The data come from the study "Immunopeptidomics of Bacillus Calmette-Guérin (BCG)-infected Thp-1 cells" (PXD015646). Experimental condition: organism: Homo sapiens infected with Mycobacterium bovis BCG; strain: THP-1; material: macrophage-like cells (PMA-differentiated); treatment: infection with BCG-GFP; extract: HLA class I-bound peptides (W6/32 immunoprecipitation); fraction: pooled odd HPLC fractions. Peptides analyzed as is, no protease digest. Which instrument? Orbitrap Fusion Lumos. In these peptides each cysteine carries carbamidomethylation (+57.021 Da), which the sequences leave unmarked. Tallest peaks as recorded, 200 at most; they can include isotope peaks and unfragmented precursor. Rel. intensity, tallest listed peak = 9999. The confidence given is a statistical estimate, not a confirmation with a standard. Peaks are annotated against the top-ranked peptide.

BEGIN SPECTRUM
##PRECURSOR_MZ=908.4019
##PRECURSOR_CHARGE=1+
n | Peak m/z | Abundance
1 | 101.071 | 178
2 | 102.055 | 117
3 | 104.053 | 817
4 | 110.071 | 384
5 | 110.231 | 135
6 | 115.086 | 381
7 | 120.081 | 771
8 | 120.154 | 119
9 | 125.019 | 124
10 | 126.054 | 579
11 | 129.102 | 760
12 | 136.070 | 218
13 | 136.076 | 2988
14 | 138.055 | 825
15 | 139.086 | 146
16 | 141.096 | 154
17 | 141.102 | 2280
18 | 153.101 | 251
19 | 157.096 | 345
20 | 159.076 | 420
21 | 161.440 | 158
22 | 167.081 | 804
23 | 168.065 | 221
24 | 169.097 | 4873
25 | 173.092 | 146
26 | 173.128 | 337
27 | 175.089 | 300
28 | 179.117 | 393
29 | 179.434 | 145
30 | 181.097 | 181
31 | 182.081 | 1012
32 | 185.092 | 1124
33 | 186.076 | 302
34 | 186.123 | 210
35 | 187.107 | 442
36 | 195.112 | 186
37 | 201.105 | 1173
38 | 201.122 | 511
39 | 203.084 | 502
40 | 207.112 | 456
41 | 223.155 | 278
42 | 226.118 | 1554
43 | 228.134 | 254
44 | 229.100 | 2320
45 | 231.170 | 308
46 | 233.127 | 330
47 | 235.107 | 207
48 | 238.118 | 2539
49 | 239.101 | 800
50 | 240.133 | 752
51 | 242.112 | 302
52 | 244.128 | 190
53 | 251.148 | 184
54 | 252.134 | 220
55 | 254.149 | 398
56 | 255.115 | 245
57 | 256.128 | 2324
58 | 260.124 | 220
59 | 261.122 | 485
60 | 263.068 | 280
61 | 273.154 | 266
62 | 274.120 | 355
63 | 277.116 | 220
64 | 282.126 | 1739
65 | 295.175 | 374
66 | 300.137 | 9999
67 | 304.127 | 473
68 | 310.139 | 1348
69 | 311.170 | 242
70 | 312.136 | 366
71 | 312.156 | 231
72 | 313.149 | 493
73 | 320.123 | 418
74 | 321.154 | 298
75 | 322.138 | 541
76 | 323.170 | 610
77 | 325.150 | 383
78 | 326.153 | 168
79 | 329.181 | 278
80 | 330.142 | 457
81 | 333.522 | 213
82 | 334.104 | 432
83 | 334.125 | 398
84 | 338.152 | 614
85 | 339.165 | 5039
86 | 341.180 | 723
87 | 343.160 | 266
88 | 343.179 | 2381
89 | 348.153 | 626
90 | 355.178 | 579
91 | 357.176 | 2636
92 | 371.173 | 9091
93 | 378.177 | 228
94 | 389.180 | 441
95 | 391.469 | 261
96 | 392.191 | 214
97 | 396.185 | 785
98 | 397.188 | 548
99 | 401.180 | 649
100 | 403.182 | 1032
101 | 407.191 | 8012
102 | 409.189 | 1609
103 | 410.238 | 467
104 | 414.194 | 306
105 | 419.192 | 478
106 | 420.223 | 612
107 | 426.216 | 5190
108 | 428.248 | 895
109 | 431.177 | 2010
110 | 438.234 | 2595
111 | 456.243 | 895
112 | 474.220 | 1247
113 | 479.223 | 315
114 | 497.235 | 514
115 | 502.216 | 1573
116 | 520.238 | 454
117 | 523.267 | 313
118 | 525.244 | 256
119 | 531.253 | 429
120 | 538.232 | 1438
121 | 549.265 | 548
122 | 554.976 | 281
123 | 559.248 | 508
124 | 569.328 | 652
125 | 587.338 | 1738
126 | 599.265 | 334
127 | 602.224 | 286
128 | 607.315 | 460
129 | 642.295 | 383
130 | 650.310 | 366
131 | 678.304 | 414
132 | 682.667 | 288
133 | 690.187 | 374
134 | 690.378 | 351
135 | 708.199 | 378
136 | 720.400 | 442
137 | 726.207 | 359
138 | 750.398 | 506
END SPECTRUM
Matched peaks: 182.081 (y1 +Y) | 239.101 (y2 +G) | 310.139 (y3 +A) | 407.191 (y4 +P) | 538.232 (y5 +M) | 169.097 (b2 +AP) | 300.137 (b3 +M) | 371.173 (b4 +A) | 502.216 (b5 +M) | 599.265 (b6 +P) | 389.180 (y4-H2O) | 141.102 (a2) | 343.179 (a4) | 474.220 (a5) | 226.118 (internal-PAG) | 334.125 (internal-MAM) | 431.177 (internal-PMAM) | 104.053 (M immonium) | 136.076 (Y immonium)
Possible identities:
- APMAMPAGY [secure]
Modifications: none
Chemical formula: C40H61N9O11S2
Theoretical neutral mass: 907.3932 Da
Precursor error: +1.6 ppm
Share of listed intensity explained: 42%
Protein: Stromal membrane-associated protein 2 (SMAP2, Q8WU79)